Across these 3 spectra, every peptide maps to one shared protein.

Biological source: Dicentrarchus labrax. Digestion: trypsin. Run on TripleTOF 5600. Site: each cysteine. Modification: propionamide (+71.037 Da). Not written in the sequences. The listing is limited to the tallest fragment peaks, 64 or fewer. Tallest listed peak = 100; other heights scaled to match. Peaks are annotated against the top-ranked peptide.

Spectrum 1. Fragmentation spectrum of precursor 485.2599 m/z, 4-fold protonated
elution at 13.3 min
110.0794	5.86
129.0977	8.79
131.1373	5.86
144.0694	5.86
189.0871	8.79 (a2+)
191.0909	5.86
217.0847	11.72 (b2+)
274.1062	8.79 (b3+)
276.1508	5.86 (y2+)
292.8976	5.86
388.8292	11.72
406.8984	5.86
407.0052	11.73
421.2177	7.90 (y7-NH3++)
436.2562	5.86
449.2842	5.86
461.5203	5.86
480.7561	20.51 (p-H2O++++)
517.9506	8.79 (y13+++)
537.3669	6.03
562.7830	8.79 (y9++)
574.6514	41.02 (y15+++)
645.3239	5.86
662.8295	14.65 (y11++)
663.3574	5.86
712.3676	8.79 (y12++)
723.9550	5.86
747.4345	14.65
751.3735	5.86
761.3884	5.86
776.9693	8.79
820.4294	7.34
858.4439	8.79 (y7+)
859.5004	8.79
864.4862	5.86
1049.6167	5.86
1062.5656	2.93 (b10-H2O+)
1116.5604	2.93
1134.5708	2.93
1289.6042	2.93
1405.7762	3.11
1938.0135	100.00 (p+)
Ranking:
- DTGIKVTVEHPDKLEEK (prob. 0.99)

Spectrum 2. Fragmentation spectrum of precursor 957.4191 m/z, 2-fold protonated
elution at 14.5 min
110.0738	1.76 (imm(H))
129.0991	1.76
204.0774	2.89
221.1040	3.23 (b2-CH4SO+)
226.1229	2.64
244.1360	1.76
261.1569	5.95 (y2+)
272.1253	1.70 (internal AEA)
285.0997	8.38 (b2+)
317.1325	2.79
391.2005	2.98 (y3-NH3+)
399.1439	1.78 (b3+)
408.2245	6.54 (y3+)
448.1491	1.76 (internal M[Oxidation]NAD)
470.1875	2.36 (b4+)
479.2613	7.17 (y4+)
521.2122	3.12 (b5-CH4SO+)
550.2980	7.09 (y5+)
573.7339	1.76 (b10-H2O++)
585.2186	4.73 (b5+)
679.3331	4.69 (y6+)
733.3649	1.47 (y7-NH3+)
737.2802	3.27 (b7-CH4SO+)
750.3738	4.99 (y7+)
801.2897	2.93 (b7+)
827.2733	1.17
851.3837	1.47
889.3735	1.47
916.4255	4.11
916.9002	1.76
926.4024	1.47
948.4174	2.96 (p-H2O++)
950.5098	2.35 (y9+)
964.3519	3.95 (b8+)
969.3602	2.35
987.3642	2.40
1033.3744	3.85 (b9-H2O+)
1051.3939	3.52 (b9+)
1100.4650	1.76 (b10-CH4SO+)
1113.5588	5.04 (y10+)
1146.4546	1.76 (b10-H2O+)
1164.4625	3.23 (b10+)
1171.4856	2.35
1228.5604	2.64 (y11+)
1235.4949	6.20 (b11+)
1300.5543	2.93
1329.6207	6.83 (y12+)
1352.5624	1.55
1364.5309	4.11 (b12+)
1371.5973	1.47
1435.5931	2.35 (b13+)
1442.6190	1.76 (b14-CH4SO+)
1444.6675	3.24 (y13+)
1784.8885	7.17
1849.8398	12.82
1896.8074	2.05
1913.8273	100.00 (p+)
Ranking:
- HM[Oxidation]NADTDYSIAEAAFNK (prob. 0.99)

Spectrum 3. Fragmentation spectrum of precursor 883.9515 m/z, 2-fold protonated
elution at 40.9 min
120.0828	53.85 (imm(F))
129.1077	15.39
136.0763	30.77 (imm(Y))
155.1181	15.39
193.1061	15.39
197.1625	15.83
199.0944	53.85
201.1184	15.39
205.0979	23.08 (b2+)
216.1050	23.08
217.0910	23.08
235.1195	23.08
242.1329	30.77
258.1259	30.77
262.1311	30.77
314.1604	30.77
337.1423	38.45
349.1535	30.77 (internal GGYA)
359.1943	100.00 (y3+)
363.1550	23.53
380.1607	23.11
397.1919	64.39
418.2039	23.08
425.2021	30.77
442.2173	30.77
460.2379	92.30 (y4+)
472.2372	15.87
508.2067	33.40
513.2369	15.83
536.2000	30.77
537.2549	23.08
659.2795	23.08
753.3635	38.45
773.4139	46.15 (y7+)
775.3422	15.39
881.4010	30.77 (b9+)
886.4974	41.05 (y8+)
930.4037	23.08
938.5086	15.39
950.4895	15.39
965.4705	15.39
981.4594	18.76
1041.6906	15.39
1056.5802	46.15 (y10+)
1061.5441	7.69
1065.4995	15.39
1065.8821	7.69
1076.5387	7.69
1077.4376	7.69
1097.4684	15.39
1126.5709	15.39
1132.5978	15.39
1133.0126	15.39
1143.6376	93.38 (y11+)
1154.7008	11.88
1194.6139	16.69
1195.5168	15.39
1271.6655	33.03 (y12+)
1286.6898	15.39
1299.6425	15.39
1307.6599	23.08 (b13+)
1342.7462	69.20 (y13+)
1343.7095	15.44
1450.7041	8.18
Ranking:
- FGGYAQSGLLAEITPDK (prob. 0.99)

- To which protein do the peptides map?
  Maltose/maltodextrin-binding periplasmic protein (malE, P0AEX9, Escherichia coli).

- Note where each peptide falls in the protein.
  DTGIKVTVEHPDKLEEK (56-72), FGGYAQSGLLAEITPDK (93-109), HMNADTDYSIAEAAFNK (229-245).

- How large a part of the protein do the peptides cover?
  The peptides cover 51 of the 396 residues, i.e. 13%.